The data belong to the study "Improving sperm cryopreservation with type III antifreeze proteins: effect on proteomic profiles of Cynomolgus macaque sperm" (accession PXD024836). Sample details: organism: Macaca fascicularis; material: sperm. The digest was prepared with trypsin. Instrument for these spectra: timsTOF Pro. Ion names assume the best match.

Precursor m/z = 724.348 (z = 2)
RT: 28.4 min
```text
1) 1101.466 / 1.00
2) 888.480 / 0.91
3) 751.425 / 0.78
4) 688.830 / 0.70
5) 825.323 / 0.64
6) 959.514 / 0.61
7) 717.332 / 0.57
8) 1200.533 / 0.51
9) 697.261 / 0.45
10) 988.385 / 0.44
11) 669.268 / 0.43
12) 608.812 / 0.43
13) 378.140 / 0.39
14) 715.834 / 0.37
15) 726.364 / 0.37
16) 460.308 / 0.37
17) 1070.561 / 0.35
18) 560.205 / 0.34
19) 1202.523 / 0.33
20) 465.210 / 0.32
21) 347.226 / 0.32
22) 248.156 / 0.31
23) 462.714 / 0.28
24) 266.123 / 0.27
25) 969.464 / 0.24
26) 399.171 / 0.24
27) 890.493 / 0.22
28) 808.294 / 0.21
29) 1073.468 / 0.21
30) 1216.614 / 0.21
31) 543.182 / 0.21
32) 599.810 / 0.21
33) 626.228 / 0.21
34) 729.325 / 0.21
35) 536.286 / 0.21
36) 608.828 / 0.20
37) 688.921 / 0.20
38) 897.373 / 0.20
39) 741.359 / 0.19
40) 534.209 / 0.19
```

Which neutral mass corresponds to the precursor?
1446.681 Da = 2 × (m/z − 1.00728).

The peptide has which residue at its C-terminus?
Lysine, K.

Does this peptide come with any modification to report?
Yes, the peptide carries carbamidomethylation on C2.

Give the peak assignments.
m/z 248.16: y2 +TK
m/z 347.23: y3 +V
m/z 460.31: y4 +L
m/z 751.43: y6 +QY
m/z 888.48: y7 +H
m/z 959.51: y8 +A
m/z 1216.61: y10 +EQ
m/z 608.81: y10++
m/z 688.83: y11++ +C(cam)
m/z 560.21: b5
m/z 697.26: b6 +H
m/z 825.32: b7 +Q
m/z 988.39: b8 +Y
m/z 1101.47: b9 +L
m/z 1200.53: b10 +V
m/z 1070.56: y9-NH3
m/z 599.81: y10-H2O++
m/z 543.18: b5-NH3
m/z 808.29: b7-NH3
m/z 669.27: a6
m/z 1073.47: a9
m/z 715.83: precursor-NH3++
m/z 266.12: HQ internal

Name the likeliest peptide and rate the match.
1. AC(cam)EQAHQYLVTK, very strong

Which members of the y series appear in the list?
y2, y3, y4, y6, y7, y8, y10 and y11.

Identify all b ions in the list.
b5, b6, b7, b8, b9 and b10.